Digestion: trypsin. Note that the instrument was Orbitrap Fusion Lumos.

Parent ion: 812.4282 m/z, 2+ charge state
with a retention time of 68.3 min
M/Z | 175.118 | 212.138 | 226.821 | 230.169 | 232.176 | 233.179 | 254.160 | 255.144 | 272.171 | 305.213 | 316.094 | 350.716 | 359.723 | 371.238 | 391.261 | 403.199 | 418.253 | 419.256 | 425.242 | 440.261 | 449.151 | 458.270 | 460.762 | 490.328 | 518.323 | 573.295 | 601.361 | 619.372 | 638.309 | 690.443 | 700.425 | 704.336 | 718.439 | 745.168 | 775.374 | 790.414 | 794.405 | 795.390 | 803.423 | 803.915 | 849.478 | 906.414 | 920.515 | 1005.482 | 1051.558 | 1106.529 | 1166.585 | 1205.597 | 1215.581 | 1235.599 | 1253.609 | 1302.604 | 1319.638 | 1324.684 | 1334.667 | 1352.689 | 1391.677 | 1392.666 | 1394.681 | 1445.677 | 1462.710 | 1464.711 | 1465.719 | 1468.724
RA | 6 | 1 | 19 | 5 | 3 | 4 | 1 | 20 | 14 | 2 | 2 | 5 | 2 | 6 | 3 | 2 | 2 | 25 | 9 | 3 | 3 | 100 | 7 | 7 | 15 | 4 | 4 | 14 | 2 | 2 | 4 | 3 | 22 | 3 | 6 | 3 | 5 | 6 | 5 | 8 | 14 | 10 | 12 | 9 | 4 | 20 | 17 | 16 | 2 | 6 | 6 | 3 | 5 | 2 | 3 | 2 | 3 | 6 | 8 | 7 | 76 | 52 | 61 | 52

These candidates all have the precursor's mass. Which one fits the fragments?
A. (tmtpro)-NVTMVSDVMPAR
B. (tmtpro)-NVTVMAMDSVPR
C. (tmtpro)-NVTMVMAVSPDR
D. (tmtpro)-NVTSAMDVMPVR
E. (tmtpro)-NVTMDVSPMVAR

Answer: B, (tmtpro)-NVTVMAMDSVPR. Series b and y, matched ions: 10 for A, 21 for B, 11 for C, 10 for D and 8 for E.

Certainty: 99%
Annotated peaks: 175.118 y1, 272.171 y2, 371.238 y3, 458.270 y4, 573.295 y5, 704.336 y6, 775.374 y7, 906.414 y8, 1005.482 y9, 1106.529 y10, 1205.597 y11, 419.256 b1, 518.323 b2, 619.372 b3, 718.439 b4, 849.478 b5, 920.515 b6, 1051.558 b7, 1166.585 b8, 1253.609 b9, 1352.689 b10, 254.160 y2-H2O, 255.144 y2-NH3, 440.261 y4-H2O, 601.361 b3-H2O, 700.425 b4-H2O, 1235.599 b9-H2O, 1334.667 b10-H2O, 391.261 a1, 490.328 a2, 690.443 a4, 1324.684 a10, 803.423 p-H2O 2+, 803.915 p-NH3 2+, 403.199 internal TVMA, 449.151 internal MAMD, 305.213 tag ion